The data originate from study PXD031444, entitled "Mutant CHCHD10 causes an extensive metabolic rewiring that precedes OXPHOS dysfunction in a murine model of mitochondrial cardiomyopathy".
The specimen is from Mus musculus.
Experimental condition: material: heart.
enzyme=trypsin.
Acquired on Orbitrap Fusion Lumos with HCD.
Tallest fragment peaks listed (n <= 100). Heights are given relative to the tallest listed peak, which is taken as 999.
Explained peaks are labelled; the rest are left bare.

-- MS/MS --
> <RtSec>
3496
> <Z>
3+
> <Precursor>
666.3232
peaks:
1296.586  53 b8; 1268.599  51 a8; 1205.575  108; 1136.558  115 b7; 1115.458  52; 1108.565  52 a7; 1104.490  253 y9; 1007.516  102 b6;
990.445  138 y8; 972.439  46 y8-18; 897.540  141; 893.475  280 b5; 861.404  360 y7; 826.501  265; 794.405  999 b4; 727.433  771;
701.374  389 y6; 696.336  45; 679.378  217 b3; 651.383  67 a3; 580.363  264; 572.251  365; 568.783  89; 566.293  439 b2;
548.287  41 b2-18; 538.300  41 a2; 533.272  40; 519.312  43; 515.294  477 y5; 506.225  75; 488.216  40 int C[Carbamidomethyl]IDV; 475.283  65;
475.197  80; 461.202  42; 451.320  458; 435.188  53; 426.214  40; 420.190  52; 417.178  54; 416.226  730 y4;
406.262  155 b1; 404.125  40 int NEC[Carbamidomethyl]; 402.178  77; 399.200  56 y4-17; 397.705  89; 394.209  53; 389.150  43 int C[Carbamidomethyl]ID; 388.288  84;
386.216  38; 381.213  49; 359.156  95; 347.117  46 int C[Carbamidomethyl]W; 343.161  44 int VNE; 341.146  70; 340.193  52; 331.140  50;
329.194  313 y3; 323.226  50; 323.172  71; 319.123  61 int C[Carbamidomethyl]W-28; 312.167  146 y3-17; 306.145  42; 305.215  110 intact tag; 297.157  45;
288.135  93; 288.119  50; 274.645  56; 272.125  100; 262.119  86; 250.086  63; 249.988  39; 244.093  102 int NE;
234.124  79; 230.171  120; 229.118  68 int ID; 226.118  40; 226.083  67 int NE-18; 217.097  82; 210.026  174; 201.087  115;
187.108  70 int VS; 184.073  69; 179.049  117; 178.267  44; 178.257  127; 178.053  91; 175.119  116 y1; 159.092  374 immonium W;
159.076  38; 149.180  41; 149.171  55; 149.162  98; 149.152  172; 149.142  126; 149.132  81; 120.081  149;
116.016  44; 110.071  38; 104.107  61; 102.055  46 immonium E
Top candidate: [TMTpro]-TC[Carbamidomethyl]IDVNEC[Carbamidomethyl]WVSPGR (very strong)
Chemical formula: C78[13C]7H134N22[15N]2O27S2
Monoisotopic mass: 1995.9467 Da
Error: +0.5 ppm
Intensity explained: 51%
Bond coverage: 12 of 13
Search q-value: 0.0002
Source protein: Fibulin-2 (Fbln2, P37889)
Position in protein: 935-948
Taxon: Mus musculus
Residues the ladder does not order: P12-G13